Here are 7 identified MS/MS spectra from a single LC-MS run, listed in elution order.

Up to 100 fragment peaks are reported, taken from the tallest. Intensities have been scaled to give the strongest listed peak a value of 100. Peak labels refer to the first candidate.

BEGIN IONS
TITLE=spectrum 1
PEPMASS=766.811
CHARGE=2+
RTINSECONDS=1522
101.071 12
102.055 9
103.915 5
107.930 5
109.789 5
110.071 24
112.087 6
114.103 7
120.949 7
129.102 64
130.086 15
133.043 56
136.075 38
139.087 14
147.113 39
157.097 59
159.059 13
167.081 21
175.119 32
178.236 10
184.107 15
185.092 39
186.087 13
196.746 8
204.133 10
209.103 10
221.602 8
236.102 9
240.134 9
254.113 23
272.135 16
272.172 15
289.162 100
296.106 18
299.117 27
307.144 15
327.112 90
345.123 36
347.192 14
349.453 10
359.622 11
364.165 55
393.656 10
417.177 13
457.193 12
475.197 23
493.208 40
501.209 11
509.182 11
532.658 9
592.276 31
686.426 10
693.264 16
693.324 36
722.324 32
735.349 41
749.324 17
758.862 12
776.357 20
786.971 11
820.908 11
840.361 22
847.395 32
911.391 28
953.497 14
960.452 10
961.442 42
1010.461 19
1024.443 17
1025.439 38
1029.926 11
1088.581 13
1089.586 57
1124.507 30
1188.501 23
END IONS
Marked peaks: 147.113 [y1 +K]; 307.144 [y2 +C(cam)]; 364.165 [y3 +G]; 493.208 [y4 +E]; 592.276 [y5 +V]; 693.324 [y6 +T]; 840.361 [y7 +M(ox)]; 911.391 [y8 +A]; 1025.439 [y9 +N]; 1188.501 [y10 +Y]; 185.092 [b2 +(+26)-AS]; 345.123 [b3 +C(cam)]; 693.264 [b6 +YNA]; 129.102 [y1-18]; 130.086 [y1-17]; 475.197 [y4-18]; 776.357 [y7-64]; 847.395 [y8-64]; 961.442 [y9-64]; 1124.507 [y10-64]; 167.081 [b2-18]; 327.112 [b3-18]; 157.097 [a2]; 509.182 [int. C(cam)YNA]; 102.055 [immonium E]; 133.043 [immonium C(cam)]; 136.075 [immonium Y]
Likeliest peptide: (+26)-ASC(cam)YNAM(ox)TVEGC(cam)K [probable]
Mods: an acetaldehyde adduct on the N-terminus, carbamidomethylation on C3, oxidation on M7 and carbamidomethylation on C12

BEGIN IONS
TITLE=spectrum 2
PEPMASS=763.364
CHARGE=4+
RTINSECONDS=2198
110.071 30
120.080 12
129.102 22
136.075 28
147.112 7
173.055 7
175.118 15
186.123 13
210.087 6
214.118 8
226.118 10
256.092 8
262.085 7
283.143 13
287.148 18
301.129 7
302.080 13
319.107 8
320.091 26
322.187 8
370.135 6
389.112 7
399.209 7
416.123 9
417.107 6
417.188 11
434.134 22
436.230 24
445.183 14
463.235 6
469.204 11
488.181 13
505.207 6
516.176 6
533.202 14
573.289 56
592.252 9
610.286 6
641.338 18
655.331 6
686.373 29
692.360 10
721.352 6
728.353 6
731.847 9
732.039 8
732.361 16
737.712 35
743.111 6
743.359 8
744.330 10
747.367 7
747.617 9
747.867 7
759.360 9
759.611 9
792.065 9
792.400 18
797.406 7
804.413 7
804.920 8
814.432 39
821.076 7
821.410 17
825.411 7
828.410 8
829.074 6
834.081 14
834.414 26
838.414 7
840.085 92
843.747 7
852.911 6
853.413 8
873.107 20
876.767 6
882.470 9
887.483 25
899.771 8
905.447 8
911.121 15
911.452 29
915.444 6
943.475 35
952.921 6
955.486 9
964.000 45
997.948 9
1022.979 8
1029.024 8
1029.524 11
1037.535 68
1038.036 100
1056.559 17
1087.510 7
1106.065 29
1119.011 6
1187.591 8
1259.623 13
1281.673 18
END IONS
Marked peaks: 175.118 [y1 +R]; 322.187 [y2 +F]; 436.230 [y3 +N]; 573.289 [y4 +H]; 287.148 [y4^2+]; 686.373 [y5 +L]; 814.432 [y6 +Q]; 943.475 [y7 +E]; 1056.559 [y8 +L]; 1281.673 [y10 +PQ]; 641.338 [y10^2+]; 804.413 [y13^2+ +PQT]; 882.470 [y14^2+ +R]; 964.000 [y15^2+ +Y]; 1037.535 [y16^2+ +F]; 1106.065 [y17^2+ +H]; 737.712 [y17^3+]; 1187.591 [y18^2+ +Y]; 792.065 [y18^3+]; 821.076 [y19^3+ +S]; 1259.623 [y20^2+ +G]; 840.085 [y20^3+]; 873.107 [y21^3+ +V]; 911.121 [y22^3+ +N]; 173.055 [b2 +N(deam)G]; 320.091 [b3 +M(ox)]; 434.134 [b4 +N]; 533.202 [b5 +V]; 997.948 [b17^2+]; 1119.011 [b19^2+ +LE]; 797.406 [y6-17]; 399.209 [y6-17^2+]; 463.235 [y7-18^2+]; 955.486 [y15-17^2+]; 1029.024 [y16-17^2+]; 256.092 [b3-64]; 302.080 [b3-18]; 370.135 [b4-64]; 416.123 [b4-18]; 417.107 [b4-17]; 469.204 [b5-64]; 516.176 [b5-17]; 505.207 [a5]; 747.367 [prec-64^4+]; 186.123 [int. NV-28]; 214.118 [int. NV]; 226.118 [int. PQ]; 262.085 [int. M(ox)N]; 301.129 [int. YH]; 319.107 [int. GM(ox)N]; 445.183 [int. GSYH]; 110.071 [immonium H]; 120.080 [immonium F]; 136.075 [immonium Y]; 747.617 [prec-64^4+ isotope]; 747.867 [prec-64^4+ 2nd isotope]; 792.400 [y18^3+ isotope]; 804.920 [y13^2+ isotope]; 821.410 [y19^3+ isotope]; 911.452 [y22^3+ isotope]; 1029.524 [y16-17^2+ isotope]; 1038.036 [y16^2+ isotope]
Likeliest peptide: N(deam)GM(ox)NVGSYHFYRPQTPQLEQLHNFR [confident]
Mods: deamidation on N1 and oxidation on M3

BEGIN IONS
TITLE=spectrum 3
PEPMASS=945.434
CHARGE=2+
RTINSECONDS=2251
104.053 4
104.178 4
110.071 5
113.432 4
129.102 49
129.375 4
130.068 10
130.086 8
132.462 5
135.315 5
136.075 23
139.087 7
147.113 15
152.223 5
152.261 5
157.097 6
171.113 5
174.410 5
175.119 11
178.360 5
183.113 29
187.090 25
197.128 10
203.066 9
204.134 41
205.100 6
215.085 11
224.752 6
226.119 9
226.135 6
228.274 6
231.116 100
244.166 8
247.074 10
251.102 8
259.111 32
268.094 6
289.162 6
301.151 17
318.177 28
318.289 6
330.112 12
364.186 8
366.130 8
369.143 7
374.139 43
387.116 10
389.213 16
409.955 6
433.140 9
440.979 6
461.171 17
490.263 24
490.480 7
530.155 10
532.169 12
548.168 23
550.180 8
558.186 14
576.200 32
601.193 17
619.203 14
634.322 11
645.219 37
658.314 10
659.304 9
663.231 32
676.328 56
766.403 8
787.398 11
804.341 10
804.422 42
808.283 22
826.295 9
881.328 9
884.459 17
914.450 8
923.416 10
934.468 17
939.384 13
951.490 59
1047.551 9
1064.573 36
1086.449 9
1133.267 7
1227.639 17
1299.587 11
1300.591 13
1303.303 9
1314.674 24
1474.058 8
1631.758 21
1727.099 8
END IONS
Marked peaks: 147.113 [y1 +K]; 204.134 [y2 +G]; 318.177 [y3 +N]; 389.213 [y4 +A]; 490.263 [y5 +T]; 676.328 [y7 +GE]; 804.422 [y8 +K]; 951.490 [y9 +F]; 1064.573 [y10 +L]; 1227.639 [y11 +Y]; 1314.674 [y12 +S]; 1631.758 [y15 +DSD]; 259.111 [b2 +(+26)-TM]; 374.139 [b3 +D]; 461.171 [b4 +S]; 576.200 [b5 +D]; 663.231 [b6 +S]; 826.295 [b7 +Y]; 939.384 [b8 +L]; 1086.449 [b9 +F]; 129.102 [y1-18]; 130.086 [y1-17]; 301.151 [y3-17]; 658.314 [y7-18]; 659.304 [y7-17]; 787.398 [y8-17]; 934.468 [y9-17]; 1047.551 [y10-17]; 558.186 [b5-18]; 645.219 [b6-18]; 808.283 [b7-18]; 231.116 [a2]; 203.066 [int. DS]; 247.074 [int. MD]; 251.102 [int. SY]; 364.186 [int. SYL]; 366.130 [int. DSY]; 104.053 [immonium M]; 136.075 [immonium Y]
Likeliest peptide: (+26)-TMDSDSYLFKGETANGK [probable]
Mods: an acetaldehyde adduct on the N-terminus

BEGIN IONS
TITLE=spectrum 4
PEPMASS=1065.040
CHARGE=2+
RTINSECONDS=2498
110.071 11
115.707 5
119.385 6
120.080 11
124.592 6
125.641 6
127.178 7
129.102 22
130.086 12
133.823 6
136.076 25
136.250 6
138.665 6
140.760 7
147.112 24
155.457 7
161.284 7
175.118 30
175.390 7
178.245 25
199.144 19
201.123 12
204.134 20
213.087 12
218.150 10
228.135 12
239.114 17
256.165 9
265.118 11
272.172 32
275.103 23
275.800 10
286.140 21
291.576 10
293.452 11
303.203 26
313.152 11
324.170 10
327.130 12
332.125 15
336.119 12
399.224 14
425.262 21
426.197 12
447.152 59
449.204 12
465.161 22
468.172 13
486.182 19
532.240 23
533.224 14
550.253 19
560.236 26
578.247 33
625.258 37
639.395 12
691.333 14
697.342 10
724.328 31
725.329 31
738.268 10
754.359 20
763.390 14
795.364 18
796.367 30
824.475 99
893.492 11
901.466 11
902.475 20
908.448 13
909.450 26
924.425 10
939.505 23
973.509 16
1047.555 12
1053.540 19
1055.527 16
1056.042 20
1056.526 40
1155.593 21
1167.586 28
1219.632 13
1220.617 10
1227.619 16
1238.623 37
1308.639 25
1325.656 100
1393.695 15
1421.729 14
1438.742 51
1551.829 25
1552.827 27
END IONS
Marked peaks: 175.118 [y1 +R]; 425.262 [y3 +HL]; 639.395 [y5 +TL]; 824.475 [y7 +GQ]; 939.505 [y8 +N(deam)]; 1053.540 [y9 +N]; 1167.586 [y10 +N]; 1238.623 [y11 +A]; 1325.656 [y12 +S]; 1438.742 [y13 +I]; 1551.829 [y14 +I]; 465.161 [b4]; 578.247 [b5 +I]; 691.333 [b6 +I]; 1220.617 [y11-18]; 1308.639 [y12-17]; 275.103 [b2-18]; 332.125 [b3-18]; 447.152 [b4-18]; 560.236 [b5-18]; 265.118 [a2]; 550.253 [a5]; 1056.526 [prec-17^2+]; 201.123 [int. IS]; 286.140 [int. GDI]; 336.119 [int. YGD]; 399.224 [int. GDII]; 449.204 [int. YGDI]; 110.071 [immonium H]; 136.076 [immonium Y]; 1552.827 [y14 isotope]
Likeliest peptide: EYGDIIISANNN(deam)GQTLHLR [confident]
Mods: deamidation on N12

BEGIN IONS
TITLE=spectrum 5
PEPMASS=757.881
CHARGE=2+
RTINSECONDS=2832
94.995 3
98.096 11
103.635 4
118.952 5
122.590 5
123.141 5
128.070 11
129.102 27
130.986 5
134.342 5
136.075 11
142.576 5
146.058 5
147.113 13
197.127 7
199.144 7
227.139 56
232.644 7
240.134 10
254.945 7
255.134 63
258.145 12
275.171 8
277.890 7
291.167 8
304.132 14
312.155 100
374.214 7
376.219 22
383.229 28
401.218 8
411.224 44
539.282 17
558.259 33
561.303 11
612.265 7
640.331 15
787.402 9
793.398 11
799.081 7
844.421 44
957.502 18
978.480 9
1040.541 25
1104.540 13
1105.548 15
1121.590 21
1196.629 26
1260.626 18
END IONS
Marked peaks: 147.113 [y1 +K]; 275.171 [y2 +Q]; 376.219 [y3 +T]; 539.282 [y4 +Y]; 640.331 [y5 +T]; 787.402 [y6 +F]; 844.421 [y7 +G]; 957.502 [y8 +L]; 1104.540 [y9 +M(ox)]; 1260.626 [y11 +GV]; 255.134 [b2 +(+26)-VE]; 312.155 [b3 +G]; 411.224 [b4 +V]; 558.259 [b5 +M(ox)]; 129.102 [y1-18]; 258.145 [y2-17]; 1040.541 [y9-64]; 1196.629 [y11-64]; 98.096 [a1]; 227.139 [a2]; 383.229 [a4]; 304.132 [int. GVM(ox)]; 136.075 [immonium Y]; 1105.548 [y9 isotope]
Likeliest peptide: (+26)-VEGVM(ox)LGFTYTQK [probable]
Mods: an acetaldehyde adduct on the N-terminus and oxidation on M5

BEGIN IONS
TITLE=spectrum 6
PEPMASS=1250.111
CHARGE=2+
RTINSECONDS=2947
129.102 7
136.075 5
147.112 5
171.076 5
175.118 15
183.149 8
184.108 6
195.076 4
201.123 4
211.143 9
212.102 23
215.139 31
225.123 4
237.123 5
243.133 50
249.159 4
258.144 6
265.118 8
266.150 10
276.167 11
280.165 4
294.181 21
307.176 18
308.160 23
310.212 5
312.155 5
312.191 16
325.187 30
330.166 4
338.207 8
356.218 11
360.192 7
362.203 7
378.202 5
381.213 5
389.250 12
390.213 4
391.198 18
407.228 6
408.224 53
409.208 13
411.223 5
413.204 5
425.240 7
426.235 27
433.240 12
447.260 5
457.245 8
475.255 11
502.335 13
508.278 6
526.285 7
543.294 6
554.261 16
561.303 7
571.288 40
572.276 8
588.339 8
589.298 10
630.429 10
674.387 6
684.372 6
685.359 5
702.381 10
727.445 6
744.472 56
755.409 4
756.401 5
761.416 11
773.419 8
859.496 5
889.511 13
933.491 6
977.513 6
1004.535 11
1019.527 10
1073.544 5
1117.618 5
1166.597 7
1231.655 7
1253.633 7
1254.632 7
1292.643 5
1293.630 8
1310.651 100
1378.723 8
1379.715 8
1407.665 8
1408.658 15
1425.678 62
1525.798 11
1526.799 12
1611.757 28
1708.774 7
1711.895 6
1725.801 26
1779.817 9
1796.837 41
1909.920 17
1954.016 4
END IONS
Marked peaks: 175.118 [y1 +R]; 276.167 [y2 +T]; 389.250 [y3 +L]; 502.335 [y4 +L]; 630.429 [y5 +K]; 744.472 [y6 +N]; 859.496 [y7 +D]; 1019.527 [y8 +C(cam)]; 1166.597 [y9 +F]; 1253.633 [y10 +S]; 1310.651 [y11 +G]; 1425.678 [y12 +N(deam)]; 1611.757 [y13 +W]; 1725.801 [y14 +N]; 1796.837 [y15 +A]; 1909.920 [y16 +I]; 212.102 [b2 +NP]; 325.187 [b3 +L]; 426.235 [b4 +T]; 589.298 [b5 +Y]; 702.381 [b6 +I]; 773.419 [b7 +A]; 1073.544 [b9 +NW]; 727.445 [y6-17]; 1292.643 [y11-18]; 1293.630 [y11-17]; 1407.665 [y12-18]; 1408.658 [y12-17]; 1708.774 [y14-17]; 1779.817 [y15-17]; 195.076 [b2-17]; 307.176 [b3-18]; 308.160 [b3-17]; 408.224 [b4-18]; 409.208 [b4-17]; 571.288 [b5-18]; 572.276 [b5-17]; 684.372 [b6-18]; 685.359 [b6-17]; 755.409 [b7-18]; 184.108 [a2]; 561.303 [a5]; 674.387 [a6]; 183.149 [int. PL-28]; 211.143 [int. PL]; 215.139 [int. LT]; 237.123 [int. TY-28]; 265.118 [int. TY]; 294.181 [int. PLT-18]; 312.191 [int. PLT]; 360.192 [int. LTY-18]; 378.202 [int. LTY]; 475.255 [int. PLTY]; 588.339 [int. PLTYI]; 136.075 [immonium Y]; 1254.632 [y10 isotope]
Likeliest peptide: NPLTYIANWN(deam)GSFC(cam)DNKLLTR at M+1 [probable]
Mods: deamidation on N10 and carbamidomethylation on C14

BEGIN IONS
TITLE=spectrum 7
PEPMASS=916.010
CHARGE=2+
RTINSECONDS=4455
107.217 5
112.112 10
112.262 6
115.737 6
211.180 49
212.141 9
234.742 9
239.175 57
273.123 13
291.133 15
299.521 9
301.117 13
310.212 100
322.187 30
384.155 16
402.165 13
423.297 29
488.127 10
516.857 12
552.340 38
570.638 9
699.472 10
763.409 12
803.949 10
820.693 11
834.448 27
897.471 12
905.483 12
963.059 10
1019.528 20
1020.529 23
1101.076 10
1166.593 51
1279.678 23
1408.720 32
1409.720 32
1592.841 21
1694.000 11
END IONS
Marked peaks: 322.187 [y2 +FR]; 763.409 [y6]; 834.448 [y7 +A]; 905.483 [y8 +A]; 1019.528 [y9 +N]; 1166.593 [y10 +F]; 1279.678 [y11 +L]; 1408.720 [y12 +E]; 1592.841 [y14 +AI]; 239.175 [b2 +(+26)-VL]; 310.212 [b3 +A]; 423.297 [b4 +I]; 552.340 [b5 +E]; 211.180 [a2]; 1020.529 [y9 isotope]; 1409.720 [y12 isotope]
Likeliest peptide: (+26)-VLAIELFNAAQALEFR [probable]
Mods: an acetaldehyde adduct on the N-terminus

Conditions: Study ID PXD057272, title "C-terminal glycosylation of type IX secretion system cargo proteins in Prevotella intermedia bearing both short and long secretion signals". The sample was obtained from Prevotella intermedia ATCC 25611 = DSM 20706. Recorded for this sample: strain: ATCC 25611; medium: brain-heart infusion and tryptic soy broth with hemin, vitamin K and cysteine; time: 24 h growth. The protein sample was treated with trypsin for digestion. The instrument in this experiment was Orbitrap Fusion Lumos.